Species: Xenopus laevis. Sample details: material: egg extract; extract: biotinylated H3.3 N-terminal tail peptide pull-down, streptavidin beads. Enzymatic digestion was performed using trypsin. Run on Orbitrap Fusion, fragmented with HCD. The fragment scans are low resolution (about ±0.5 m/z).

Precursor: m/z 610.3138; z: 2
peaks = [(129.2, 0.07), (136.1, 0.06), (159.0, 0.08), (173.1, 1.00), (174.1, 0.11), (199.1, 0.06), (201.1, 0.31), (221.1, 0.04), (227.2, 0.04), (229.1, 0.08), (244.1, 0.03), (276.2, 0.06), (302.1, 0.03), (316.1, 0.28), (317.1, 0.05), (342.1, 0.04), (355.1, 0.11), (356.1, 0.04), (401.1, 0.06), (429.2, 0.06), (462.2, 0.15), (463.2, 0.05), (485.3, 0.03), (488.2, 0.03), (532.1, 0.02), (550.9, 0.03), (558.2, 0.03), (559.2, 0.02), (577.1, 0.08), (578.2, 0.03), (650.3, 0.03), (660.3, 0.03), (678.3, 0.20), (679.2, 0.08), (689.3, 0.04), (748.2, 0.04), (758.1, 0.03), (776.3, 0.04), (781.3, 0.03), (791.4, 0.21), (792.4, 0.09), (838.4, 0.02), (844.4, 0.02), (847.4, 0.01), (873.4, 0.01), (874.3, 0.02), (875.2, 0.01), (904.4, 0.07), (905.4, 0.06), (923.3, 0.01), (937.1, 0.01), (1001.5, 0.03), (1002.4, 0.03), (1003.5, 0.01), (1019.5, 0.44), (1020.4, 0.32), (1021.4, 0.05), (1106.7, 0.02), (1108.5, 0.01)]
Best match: SIDLLTDWEK
Probability: 99%
Error: -0.1 ppm | Order not fixed by the main ion series: S1-I2, E9-K10
Interpreted peaks:
173.1: a(2)
1019.5: y(8)
1020.4: y(8)+i
201.1: b(2)
316.1: b(3)
791.4: y(6)
678.3: y(5)
462.2: y(3)
792.4: y(6)+i
577.1: y(4)
679.2: y(5)+i
159.0: imm W
129.2: y(1)-H2O
904.4: y(7)
276.2: y(2)
429.2: b(4)
463.2: y(3)+i
1001.5: y(8)-H2O
660.3: y(5)-H2O
578.2: y(4)+i